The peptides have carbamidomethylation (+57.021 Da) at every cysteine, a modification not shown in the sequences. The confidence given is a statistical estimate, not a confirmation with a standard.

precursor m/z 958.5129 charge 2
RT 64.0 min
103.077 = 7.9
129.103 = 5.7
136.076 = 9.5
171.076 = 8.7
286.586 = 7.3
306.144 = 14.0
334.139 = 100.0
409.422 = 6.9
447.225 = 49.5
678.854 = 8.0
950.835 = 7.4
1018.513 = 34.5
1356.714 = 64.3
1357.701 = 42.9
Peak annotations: 1018.51 is y10 | 1356.71 is y13 | 678.85 is y13++ | 171.08 is b2 | 334.14 is b3 | 447.23 is b4 | 306.14 is a3 | 136.08 is Y immonium
Ranking:
- (ac)-AGYIIPLQGPGLTTTESR (40%)
Neutral mass: 1915.011 Da

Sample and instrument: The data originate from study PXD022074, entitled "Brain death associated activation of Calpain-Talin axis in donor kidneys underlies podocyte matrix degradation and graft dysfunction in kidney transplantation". The biological source of the sample is Homo sapiens. Recorded for this sample: run type: fraction series; material: kidney cortex biopsy, pooled; fraction: gel slice 21. The proteins underwent trypsin digestion. What were the spectra measured on? Q Exactive HF.